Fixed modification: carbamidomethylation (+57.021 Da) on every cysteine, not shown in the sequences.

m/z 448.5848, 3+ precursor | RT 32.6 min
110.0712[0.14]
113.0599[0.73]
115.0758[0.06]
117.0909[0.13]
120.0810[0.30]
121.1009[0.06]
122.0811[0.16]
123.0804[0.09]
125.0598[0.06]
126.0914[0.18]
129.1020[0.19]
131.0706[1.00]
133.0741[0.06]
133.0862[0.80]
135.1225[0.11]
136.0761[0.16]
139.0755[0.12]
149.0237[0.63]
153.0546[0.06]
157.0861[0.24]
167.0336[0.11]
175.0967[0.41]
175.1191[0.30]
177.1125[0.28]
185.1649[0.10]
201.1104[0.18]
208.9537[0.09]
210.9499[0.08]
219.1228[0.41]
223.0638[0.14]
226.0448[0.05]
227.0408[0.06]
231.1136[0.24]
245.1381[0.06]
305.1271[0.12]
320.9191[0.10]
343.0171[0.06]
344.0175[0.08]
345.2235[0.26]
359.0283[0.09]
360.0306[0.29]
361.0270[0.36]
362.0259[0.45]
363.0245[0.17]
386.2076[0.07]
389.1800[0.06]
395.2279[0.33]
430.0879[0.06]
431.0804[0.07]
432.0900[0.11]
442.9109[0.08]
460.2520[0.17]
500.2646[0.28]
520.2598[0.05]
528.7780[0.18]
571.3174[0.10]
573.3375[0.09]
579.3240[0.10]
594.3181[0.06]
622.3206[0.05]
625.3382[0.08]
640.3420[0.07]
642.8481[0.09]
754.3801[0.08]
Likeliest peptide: RRLESELDGLR
Match confidence: very likely, 90%
Mods: none; Monoisotopic mass: 1342.7317 Da; Precursor error: +0.6 ppm; Share of listed intensity explained: 14%; Bond coverage: 6 of 10; Protein's organism: Mus musculus; Observed mass: 1342.733 Da
What each peak is: 175.1191 y1, 345.2235 y3, 386.2076 b6 2+, 442.9109 p-NH3 3+, 460.2520 y4, 500.2646 b8 2+, 520.2598 b9-NH3 2+, 528.7780 b9 2+, 573.3375 y5, 594.3181 y10 2+, 625.3382 b5-NH3, 754.3801 b6-NH3

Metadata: Source organism: Mus musculus. The sample: material: liver; genotype: Acsf3 knockdown (sh-Acsf3); time: 21 hour; extract: anti-malonyl-lysine antibody enrichment; spike-in: heavy SILAC liver reference mix. Peptides were produced with trypsin as the protease. Recorded with HCD fragmentation (instrument: Orbitrap Exploris 480).